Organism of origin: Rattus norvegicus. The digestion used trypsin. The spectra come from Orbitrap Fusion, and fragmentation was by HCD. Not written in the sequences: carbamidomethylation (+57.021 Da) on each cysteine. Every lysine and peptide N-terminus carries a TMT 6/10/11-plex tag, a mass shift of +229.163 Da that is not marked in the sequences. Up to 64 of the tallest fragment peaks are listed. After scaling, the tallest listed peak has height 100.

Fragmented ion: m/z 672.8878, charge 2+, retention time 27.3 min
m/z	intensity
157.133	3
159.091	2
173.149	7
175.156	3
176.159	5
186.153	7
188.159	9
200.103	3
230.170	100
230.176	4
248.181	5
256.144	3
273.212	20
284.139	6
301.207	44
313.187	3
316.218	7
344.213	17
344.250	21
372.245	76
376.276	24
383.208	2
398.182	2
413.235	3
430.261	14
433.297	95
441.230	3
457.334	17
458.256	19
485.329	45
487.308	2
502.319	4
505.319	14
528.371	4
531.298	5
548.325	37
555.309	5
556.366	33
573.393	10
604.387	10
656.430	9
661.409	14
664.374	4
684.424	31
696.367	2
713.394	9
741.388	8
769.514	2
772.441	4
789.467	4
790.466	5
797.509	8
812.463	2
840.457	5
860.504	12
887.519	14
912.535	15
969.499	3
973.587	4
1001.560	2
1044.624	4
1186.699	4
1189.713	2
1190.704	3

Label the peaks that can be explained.
y(1) +K 376.276
y(2) +E 505.319
y(3) +V 604.387
y(4) +W 790.466
y(5) +P 887.519
y(6) +N 1001.560
b(1) +N 344.213
b(2) +N 458.256
b(3) +P 555.309
b(4) +W 741.388
b(5) +V 840.457
b(6) +E 969.499
y(2)-H2O 487.308
b(2)-NH3 441.230
a(1) 316.218
a(2) 430.261
a(4) 713.394
a(5) 812.463
parent-NH3++ 664.374
imm W 159.091
tag ion 230.170

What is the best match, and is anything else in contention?
NNPWVEK
Conf.: 99%

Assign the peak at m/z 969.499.
The ion observed at m/z 969.499 is b(6). It represents the first 6 residues (NNPWVE), charge 1+.

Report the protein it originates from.
G protein subunit gamma 13 (Gng13, G3V8Y0), residues 55 to 61.

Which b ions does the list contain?
b1, b2, b3, b4, b5 and b6.